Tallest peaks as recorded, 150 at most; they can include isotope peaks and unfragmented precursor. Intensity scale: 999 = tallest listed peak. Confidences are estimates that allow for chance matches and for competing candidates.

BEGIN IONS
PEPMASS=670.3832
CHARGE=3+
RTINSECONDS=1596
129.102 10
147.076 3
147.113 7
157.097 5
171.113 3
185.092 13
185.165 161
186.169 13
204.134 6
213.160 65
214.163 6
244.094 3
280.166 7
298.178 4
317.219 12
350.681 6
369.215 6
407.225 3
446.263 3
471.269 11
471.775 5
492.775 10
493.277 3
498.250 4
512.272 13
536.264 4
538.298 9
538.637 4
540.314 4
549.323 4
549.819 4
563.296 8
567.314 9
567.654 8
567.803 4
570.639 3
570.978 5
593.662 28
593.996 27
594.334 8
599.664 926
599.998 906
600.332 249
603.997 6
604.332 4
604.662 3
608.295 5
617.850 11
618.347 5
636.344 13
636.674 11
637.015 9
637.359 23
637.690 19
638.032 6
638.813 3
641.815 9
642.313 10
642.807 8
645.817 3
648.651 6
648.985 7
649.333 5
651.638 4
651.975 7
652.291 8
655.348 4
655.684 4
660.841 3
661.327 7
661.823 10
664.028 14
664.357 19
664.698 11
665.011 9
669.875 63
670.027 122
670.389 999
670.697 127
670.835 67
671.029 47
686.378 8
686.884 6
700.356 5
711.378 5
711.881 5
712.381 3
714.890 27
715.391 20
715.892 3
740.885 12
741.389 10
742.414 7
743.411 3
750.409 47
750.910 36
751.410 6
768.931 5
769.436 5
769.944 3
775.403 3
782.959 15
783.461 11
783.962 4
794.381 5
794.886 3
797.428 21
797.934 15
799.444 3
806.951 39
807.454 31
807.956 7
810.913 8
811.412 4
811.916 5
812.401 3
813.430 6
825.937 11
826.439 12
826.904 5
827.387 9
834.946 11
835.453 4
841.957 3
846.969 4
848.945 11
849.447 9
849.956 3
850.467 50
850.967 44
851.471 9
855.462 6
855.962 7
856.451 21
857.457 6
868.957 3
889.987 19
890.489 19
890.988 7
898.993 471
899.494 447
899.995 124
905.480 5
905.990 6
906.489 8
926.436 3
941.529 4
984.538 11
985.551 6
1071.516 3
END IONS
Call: VIPSLAGHHIKGGPQAELGK (90%)
Molecular formula: C90H149N27O25; Intensity explained: 66%; Backbone bonds with an ion: 16 of 19; Observed mass: 2008.128 Da; Residues whose order the peaks leave open: P14-A16
Annotated peaks: 129.102 [y1-H2O+]; 147.113 [y1+]; 157.097 [internal PS-CO]; 171.113 [internal LG]; 185.092 [internal PS]; 185.165 [a2+]; 186.169 [a2+ iso1]; 204.134 [y2+]; 213.160 [b2+]; 214.163 [b2+ iso1]; 280.166 [internal IPS-H2O]; 298.178 [internal IPS]; 317.219 [y3+]; 369.215 [internal PSLA]; 446.263 [y4+]; 492.775 [y10++]; 493.277 [y10++ iso1]; 540.314 [y11-H2O++]; 549.323 [y11++]; 563.296 [internal PSLAGH]; 567.314 [y17+++]; 599.664 [y18+++]; 599.998 [y18+++ iso1]; 600.332 [y18+++ iso2]; 617.850 [y12++]; 618.347 [y12++ iso1]; 637.359 [y19+++]; 637.690 [y19+++ iso1]; 686.378 [y13++]; 686.884 [y13++ iso1]; 714.890 [y14++]; 715.391 [y14++ iso1]; 715.892 [y14++ iso2]; 742.414 [y7+]; 743.411 [y7+ iso1]; 750.409 [y15++]; 750.910 [y15++ iso1]; 751.410 [y15++ iso2]; 806.951 [y16++]; 807.454 [y16++ iso1]; 807.956 [y16++ iso2]; 841.957 [y17-NH3++]; 846.969 [b17++]; 850.467 [y17++]; 850.967 [y17++ iso1]; 851.471 [y17++ iso2]; 856.451 [y9+]; 857.457 [y9+ iso1]; 889.987 [y18-H2O++]; 890.489 [y18-H2O++ iso1]; 890.988 [y18-H2O++ iso2]; 898.993 [y18++]; 899.494 [y18++ iso1]; 899.995 [y18++ iso2]

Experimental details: Recorded for this sample: run type: standard. Fragmentation | HCD. Source: synthetic peptides.